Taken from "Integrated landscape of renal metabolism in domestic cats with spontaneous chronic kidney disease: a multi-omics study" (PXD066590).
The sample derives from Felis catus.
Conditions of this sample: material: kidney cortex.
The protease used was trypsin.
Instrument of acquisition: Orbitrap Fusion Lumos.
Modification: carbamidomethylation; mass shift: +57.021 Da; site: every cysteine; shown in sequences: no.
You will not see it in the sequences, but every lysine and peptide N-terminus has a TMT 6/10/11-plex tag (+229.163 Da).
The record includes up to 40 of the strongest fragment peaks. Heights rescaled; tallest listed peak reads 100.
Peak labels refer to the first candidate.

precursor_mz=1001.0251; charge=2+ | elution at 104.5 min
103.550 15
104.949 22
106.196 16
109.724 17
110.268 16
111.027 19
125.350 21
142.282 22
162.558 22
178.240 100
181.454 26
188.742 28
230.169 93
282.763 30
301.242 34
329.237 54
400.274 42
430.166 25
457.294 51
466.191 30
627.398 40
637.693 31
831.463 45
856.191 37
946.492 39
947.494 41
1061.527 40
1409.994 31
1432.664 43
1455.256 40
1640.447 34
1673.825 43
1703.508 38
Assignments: intact tag = 230.169, a(1) = 301.242, b(1) = 329.237, b(2) = 400.274, b(3) = 457.294, b(5) = 627.398, y(9) = 831.463, y(10) = 946.492, y(10) isotope = 947.494, y(11) = 1061.527
Match: VAGLGPSEDDAGGLASTVR
Estimated probability: 90%
Modifications: only the fixed ones
Monoisotopic mass: 2000.0377 Da
Bonds covered: 7 of 18
Order not fixed by the main ion series: L4-G5, P6-E8, A11-R19